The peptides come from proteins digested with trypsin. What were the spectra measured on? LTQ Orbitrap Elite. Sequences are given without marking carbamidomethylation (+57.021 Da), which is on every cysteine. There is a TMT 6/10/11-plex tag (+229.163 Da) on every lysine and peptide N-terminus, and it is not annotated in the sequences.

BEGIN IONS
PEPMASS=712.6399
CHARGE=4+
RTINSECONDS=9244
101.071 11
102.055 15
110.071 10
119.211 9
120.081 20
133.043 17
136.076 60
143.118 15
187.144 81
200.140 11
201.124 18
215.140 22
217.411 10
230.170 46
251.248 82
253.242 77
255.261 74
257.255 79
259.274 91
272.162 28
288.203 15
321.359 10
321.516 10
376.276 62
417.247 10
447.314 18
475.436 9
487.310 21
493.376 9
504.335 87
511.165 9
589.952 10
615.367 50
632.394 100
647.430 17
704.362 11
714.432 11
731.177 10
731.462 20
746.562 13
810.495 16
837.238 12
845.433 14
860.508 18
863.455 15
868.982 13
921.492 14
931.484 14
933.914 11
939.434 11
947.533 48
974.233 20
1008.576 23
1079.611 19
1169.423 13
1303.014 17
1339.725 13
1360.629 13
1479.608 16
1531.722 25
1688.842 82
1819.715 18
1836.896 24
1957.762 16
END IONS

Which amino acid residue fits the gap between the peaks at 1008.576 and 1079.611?
The gap equals 71.035 and corresponds to alanine (A), which has a residue mass of 71.037.

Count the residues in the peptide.
Peptide length = 18 residues.

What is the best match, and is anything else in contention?
YKEEAPYYADVISEVQQK (confidence 99%)

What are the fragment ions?
mz,ion
101.071,immonium Q
102.055,immonium E
136.076,immonium Y
230.170,tag ion
376.276,y1
487.310,y2-17
504.335,y2
615.367,y3-17
632.394,y3
714.432,y4-17
731.462,y4
860.508,y5
947.533,y6
1008.576,b4
1079.611,b5
1339.725,b7
1688.842,b10

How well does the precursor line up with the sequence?
Error -0.2 ppm vs. calculated m/z 712.6400.